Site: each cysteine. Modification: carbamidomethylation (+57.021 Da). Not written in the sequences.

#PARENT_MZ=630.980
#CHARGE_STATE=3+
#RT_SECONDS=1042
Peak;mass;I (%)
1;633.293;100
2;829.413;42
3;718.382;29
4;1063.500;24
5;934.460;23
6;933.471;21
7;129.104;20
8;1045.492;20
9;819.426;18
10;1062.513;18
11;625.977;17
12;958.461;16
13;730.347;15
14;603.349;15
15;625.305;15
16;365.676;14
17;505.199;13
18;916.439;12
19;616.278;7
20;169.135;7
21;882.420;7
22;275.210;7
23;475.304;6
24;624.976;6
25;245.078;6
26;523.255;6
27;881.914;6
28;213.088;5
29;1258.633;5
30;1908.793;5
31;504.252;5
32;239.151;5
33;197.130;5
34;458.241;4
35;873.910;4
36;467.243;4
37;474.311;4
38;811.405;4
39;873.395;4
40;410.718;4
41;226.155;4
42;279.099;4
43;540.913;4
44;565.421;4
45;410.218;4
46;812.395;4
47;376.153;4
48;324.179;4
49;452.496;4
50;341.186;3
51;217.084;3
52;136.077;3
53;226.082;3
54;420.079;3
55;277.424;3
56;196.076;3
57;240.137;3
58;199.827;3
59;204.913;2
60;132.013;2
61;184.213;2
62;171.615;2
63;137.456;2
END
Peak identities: 275.210 -> y2 +KK; 474.311 -> y4 +AQ; 603.349 -> y5 +E; 718.382 -> y6 +D; 819.426 -> y7 +T; 410.218 -> y7(2+); 933.471 -> y8 +N; 467.243 -> y8(2+); 1062.513 -> y9 +E; 1258.633 -> y11 +PV; 881.914 -> y15(2+); 226.155 -> b2 +KP; 341.186 -> b3 +D; 504.252 -> b4 +Y; 633.293 -> b5 +E; 730.347 -> b6 +P; 365.676 -> b6(2+); 829.413 -> b7 +V; 958.461 -> b8 +E; 129.104 -> y1-H2O; 916.439 -> y8-NH3; 458.241 -> y8-H2O(2+); 1045.492 -> y9-NH3; 523.255 -> y9-NH3(2+); 873.395 -> y15-NH3(2+); 811.405 -> b7-H2O; 812.395 -> b7-NH3; 624.976 -> p-H2O(3+); 625.305 -> p-NH3(3+); 169.135 -> internal PV-CO; 197.130 -> internal PV; 213.088 -> internal PD; 217.084 -> internal TD; 245.078 -> internal DE; 279.099 -> internal DY; 376.153 -> internal PDY; 505.199 -> internal PDYE; 136.077 -> Y immonium; 882.420 -> y15(2+) iso1
Leading candidate: KPDYEPVENTDEAQKK (near certain, 99%)
PTMs: none | Chemical formula: C81H127N21O31 | Monoisotopic mass: 1889.9007 Da | Bond coverage: 13 of 15 | Protein match: ADP-ribosylation factor GTPase-activating protein 3 (ARFGAP3, Q9NP61) | Stretches of unproven order: A13-Q14

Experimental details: The sample material stems from Homo sapiens. The enzyme used for digestion was trypsin. Precursor fragmentation: HCD.